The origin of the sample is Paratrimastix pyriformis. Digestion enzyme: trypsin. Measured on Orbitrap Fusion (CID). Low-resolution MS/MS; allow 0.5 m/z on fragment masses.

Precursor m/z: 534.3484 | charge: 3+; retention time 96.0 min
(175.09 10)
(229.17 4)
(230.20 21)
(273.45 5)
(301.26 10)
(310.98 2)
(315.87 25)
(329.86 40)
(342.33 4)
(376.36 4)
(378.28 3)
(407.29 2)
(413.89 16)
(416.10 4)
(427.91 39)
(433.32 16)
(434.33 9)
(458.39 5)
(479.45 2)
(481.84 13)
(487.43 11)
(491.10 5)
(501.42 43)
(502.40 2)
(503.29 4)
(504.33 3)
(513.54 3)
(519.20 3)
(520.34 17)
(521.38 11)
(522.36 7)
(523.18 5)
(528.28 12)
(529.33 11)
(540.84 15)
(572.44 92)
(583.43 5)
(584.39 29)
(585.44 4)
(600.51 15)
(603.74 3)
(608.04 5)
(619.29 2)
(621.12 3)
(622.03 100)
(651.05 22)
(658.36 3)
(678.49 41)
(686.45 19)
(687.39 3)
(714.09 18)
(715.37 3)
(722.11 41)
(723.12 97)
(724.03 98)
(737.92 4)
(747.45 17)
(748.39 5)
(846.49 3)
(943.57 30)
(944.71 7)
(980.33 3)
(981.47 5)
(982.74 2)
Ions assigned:
  175.09 y1
  458.39 y4
  600.51 y6
  747.45 y7
  846.49 y8
  943.57 y9
  651.05 y10^2+
  301.26 b1
  658.36 b2
  329.86 b2^2+
  378.28 b3^2+
  427.91 b4^2+
  501.42 b5^2+
  572.44 b7^2+
  622.03 b8^2+
  678.49 b9^2+
  714.09 b10^2+
  229.17 y2-NH3
  748.39 y7 isotope
  944.71 y9 isotope
Ranking:
- [+229.1629]-AK[+229.1629]PVFAAVLAR, probability 99%
Molecular formula: C70[13C]8H131N17[15N]2O16
Theoretical neutral mass: 1600.0230 Da
Matched intensity: 48%
Backbone bonds with an ion: 9 of 10
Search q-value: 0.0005
From protein: Cullin-associated NEDD8-dissociated protein 1 (PAPYR_1660, A0ABQ8UUC3)
Location: 555-565
Organism: Paratrimastix pyriformis
Residues whose order the peaks leave open: none